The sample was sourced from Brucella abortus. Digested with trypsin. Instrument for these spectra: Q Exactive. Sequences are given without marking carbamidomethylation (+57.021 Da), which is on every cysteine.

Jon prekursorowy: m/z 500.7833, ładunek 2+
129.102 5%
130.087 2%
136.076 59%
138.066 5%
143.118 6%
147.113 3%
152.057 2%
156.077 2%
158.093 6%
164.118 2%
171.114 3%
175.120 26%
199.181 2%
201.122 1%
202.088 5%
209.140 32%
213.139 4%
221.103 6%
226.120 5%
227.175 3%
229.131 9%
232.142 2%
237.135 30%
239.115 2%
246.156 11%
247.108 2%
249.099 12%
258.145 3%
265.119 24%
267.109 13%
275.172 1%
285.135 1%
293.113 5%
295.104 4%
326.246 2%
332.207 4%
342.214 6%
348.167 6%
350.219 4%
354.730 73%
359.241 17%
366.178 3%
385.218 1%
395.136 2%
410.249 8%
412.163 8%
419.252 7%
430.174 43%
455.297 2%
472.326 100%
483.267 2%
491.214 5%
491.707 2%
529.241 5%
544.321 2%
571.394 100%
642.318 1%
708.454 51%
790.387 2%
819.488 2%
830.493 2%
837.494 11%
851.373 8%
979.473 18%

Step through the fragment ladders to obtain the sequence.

The precursor ion at m/z 500.7833 carries charge 2+, so its neutral mass is 999.552 Da.

y ladder as read from the C-terminus, with water plus a proton (19.018) as the base:
y1 175.120: +156.102 = R
y2 246.156: +71.036 = A
y3 359.241: +113.085 = L/I
y4 472.326: +113.085 = L/I
y5 571.394: +99.068 = V
y6 708.454: +137.060 = H
y7 837.494: +129.040 = E
Spacing between the final y ion and MH+: 163.07 = Y

b ladder, read from the N-terminal end, beginning with a proton (1.007):
b2 293.113: +292.106 = perhaps E + Y (order unknown)
b3 430.174: +137.061 = H
b4 529.241: +99.067 = V

Assigned peptide YEHVLLAR, theoretical mass 999.550 Da. The mass differences alone cannot distinguish L from I.

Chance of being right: 0.99
Fragment annotation: 136.076 imm Y; 158.093 y1-NH3; 175.120 y1; 199.181 int LL-CO; 209.140 int HV-CO; 227.175 int LL; 229.131 y2-NH3; 237.135 int HV; 239.115 int EH-CO; 246.156 y2; 249.099 int EH-H2O; 267.109 int EH; 293.113 b2; 326.246 int VLL; 342.214 y3-NH3; 348.167 int EHV-H2O; 350.219 int HVL; 354.730 y6^2; 359.241 y3; 366.178 int EHV; 410.249 y7-H2O^2; 412.163 b3-H2O; 419.252 y7^2; 430.174 b3; 455.297 y4-NH3; 472.326 y4; 529.241 b4; 571.394 y5; 708.454 y6; 819.488 y7-H2O; 837.494 y7